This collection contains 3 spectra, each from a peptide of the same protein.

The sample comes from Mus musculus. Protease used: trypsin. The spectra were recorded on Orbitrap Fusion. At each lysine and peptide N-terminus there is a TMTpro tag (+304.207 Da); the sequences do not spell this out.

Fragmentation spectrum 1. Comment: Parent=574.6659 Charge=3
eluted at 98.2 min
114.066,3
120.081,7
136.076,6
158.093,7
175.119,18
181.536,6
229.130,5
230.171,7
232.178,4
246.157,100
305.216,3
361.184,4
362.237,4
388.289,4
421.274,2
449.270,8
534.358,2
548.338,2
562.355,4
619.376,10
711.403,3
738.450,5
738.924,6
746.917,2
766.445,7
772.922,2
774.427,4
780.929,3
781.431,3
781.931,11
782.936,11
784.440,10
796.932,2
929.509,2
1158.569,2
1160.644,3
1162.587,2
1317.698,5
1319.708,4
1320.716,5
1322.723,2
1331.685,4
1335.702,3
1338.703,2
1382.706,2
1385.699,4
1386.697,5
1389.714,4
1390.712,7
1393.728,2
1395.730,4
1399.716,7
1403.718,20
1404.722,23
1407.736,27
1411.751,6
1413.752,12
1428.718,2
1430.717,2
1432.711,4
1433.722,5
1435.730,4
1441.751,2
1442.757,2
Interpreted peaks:
  175.119 y1
  246.157 y2
  361.184 y3
  1160.644 y7
  362.237 b1
  449.270 b2
  562.355 b3
  619.376 b4
  766.445 b5
  929.509 b6
  738.924 b8²⁺
  158.093 y1-NH3
  229.130 y2-NH3
  421.274 a2
  534.358 a3
  738.450 a5
  548.338 int(KD)
  711.403 int(YKD)
  120.081 immonium F
  136.076 immonium Y
  305.216 cleaved tag
Proposed sequence: GSLGFYKDAR (99%)

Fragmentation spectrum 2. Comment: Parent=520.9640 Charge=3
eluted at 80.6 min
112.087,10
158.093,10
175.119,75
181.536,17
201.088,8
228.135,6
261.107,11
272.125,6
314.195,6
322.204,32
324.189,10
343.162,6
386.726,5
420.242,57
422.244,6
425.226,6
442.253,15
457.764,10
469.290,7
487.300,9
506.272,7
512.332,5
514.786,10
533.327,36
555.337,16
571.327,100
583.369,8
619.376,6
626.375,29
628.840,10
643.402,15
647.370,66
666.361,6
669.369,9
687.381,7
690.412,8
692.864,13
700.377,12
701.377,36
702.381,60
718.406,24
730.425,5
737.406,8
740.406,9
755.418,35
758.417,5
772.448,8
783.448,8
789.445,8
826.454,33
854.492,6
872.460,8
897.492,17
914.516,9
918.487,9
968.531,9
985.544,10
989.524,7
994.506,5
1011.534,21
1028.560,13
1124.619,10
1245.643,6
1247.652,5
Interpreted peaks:
  175.119 y1
  643.402 y5
  322.204 y5²⁺
  772.448 y6
  386.726 y6²⁺
  422.244 y7²⁺
  914.516 y8
  457.764 y8²⁺
  1028.560 y9
  514.786 y9²⁺
  571.327 y10²⁺
  420.242 b1
  533.327 b2
  647.370 b3
  718.406 b4
  789.445 b5
  918.487 b6
  989.524 b7
  158.093 y1-NH3
  314.195 y2-NH3
  442.253 y3-NH3
  555.337 y4-NH3
  626.375 y5-NH3
  755.418 y6-NH3
  826.454 y7-NH3
  897.492 y8-NH3
  1011.534 y9-NH3
  506.272 y9-NH3²⁺
  1124.619 y10-NH3
  701.377 b4-NH3
  619.376 a3
  690.412 a4
  201.088 int(AE)
  228.135 int(LN)
  272.125 int(AAE)
  343.162 int(AAEA)
  469.290 int(ALQR)
  112.087 immonium R-NH3
Proposed sequence: DLNAAEALQRR (99%)

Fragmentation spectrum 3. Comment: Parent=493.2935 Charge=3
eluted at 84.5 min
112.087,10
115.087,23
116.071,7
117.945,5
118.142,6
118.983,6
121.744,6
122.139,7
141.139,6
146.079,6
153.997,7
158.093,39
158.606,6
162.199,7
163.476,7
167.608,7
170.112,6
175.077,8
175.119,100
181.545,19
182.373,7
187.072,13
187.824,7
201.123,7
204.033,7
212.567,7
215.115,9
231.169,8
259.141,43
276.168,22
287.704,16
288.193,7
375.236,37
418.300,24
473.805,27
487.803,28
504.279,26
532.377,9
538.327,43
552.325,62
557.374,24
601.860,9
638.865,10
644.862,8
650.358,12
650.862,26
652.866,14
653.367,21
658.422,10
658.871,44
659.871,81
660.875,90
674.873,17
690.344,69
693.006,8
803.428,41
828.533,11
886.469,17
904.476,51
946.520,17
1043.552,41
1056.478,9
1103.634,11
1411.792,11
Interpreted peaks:
  175.119 y1
  276.168 y2
  375.236 y3
  504.279 y4
  690.344 y6
  803.428 y7
  904.476 y8
  418.300 b1
  287.704 b2²⁺
  487.803 b6²⁺
  1103.634 b7
  552.325 b7²⁺
  601.860 b8²⁺
  158.093 y1-NH3
  259.141 y2-NH3
  886.469 y8-H2O
  1043.552 y9-NH3
  557.374 b2-NH3
  658.422 b3-NH3
  828.533 b5-NH3
  187.072 int(GE)
  201.123 int(VT)
  112.087 immonium R-NH3
Proposed sequence: LRTLGEEVTR (99%)

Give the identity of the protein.
Spectrin beta chain (Sptbn2, Q68FG2).